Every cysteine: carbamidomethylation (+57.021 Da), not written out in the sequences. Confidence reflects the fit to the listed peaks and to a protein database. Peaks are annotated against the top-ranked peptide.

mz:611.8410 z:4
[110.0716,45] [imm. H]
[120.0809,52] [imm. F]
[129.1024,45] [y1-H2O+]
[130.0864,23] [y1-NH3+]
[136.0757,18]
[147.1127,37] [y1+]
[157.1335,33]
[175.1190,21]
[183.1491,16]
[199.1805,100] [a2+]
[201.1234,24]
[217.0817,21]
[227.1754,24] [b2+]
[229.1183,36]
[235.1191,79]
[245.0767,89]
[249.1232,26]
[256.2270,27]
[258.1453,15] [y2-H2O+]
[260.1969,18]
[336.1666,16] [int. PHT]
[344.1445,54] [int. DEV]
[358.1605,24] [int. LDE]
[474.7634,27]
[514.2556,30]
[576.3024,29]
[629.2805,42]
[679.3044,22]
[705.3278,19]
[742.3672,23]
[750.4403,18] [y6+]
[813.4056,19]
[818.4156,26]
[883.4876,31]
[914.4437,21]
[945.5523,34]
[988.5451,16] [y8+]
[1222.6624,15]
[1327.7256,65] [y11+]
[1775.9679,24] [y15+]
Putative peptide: ILDEVVPHTLPIETHTLFIEK (90%)
Formula: C114H182N26O33
Error: -0.6 ppm
Cleavages seen: 6 of 20
Observed mass: 2443.335 Da

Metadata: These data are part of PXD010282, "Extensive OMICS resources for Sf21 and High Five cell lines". Species in the dataset: Spodoptera frugiperda and Trichoplusia ni. Conditions of this sample: strain: Sf21; material: cells; extract: tryptic peptides, high pH reversed-phase prefractionated; method: MaxQuant Andromeda peak list, HCD FTMS. Enzyme: trypsin. Fragments with a clear isotope pattern were recalculated as singly charged ions.